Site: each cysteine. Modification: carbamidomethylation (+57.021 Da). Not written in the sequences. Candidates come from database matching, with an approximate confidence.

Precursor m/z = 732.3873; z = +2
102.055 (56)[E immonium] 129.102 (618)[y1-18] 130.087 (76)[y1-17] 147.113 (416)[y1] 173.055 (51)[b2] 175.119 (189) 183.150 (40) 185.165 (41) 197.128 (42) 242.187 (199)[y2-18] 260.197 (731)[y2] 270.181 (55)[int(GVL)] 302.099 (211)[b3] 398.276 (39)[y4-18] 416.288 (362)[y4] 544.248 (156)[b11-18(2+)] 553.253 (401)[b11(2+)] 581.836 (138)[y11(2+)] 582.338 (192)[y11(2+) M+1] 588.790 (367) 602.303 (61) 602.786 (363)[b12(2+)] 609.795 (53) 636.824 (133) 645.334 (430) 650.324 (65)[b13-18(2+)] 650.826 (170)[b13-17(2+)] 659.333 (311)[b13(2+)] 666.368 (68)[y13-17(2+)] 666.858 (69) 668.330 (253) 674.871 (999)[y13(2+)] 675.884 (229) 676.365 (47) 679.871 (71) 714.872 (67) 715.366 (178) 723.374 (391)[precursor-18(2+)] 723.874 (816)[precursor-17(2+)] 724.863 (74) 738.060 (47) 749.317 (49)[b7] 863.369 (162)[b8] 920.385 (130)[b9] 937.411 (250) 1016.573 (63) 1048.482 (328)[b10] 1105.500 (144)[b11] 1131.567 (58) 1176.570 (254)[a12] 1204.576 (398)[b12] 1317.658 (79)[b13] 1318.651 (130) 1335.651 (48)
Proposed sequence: DGEAGRYNGKGVLK (0.99)
Monoisotopic mass: 1462.7528 Da
Precursor error: +4.9 ppm
Order not fixed by the main ion series: A4-Y7

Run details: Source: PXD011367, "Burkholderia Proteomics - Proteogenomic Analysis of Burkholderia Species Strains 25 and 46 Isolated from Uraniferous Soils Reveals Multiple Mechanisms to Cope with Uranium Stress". Organism: Burkholderia sp. H5.7(2011). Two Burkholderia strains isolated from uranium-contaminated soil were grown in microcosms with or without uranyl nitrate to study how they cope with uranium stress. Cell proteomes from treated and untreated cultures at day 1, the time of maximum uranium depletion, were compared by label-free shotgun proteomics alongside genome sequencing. Recorded for this sample: strain: SRS-46; genome: SAMN08567954; material: cells; treatment: untreated (no uranium); dose: 0 µM uranium; time: 1 day; medium: 4 M medium with 0.04% yeast extract. Protein cleavage by trypsin. Instrument = Q Exactive.